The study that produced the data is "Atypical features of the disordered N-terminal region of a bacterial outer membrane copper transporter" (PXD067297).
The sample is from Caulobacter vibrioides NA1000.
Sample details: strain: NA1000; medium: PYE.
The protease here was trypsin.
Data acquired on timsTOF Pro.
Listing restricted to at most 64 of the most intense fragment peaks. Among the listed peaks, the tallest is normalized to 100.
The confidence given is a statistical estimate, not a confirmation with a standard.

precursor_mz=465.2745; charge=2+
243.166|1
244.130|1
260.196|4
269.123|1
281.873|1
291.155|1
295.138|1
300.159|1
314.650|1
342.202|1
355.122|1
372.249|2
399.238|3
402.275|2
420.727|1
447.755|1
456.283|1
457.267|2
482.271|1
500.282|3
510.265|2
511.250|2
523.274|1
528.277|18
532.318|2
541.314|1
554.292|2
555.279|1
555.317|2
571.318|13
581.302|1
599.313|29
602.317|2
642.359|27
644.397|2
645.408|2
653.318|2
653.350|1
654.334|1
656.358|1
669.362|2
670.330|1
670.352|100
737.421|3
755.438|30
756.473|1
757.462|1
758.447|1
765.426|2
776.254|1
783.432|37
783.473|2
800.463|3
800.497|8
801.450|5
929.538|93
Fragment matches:
243.166 y(2)-NH3
260.196 y(2)
269.123 b(2)-NH3
291.155 b(5)-H2O(2+)
300.159 b(5)(2+)
399.238 b(3)
402.275 y(4)
500.282 a(4)
510.265 b(4)-H2O
511.250 b(4)-NH3
528.277 b(4)
571.318 a(5)
581.302 b(5)-H2O
599.313 b(5)
642.359 a(6)
644.397 y(6)
653.318 b(6)-NH3
670.352 b(6)
755.438 a(7)
765.426 b(7)-H2O
783.432 b(7)
783.473 y(7)-NH3
800.497 y(7)
929.538 prec
Possible sequences:
1. ERLEAAIK 99%
Molecular formula: C40H72N12O13; Calculated monoisotopic mass: 928.5342 Da; Error: +0.3 ppm; Matched intensity: 88%; Backbone bonds with an ion: 7 of 7; Protein match: NADH-quinone oxidoreductase subunit F (nuoF, A0A0H3C9B9)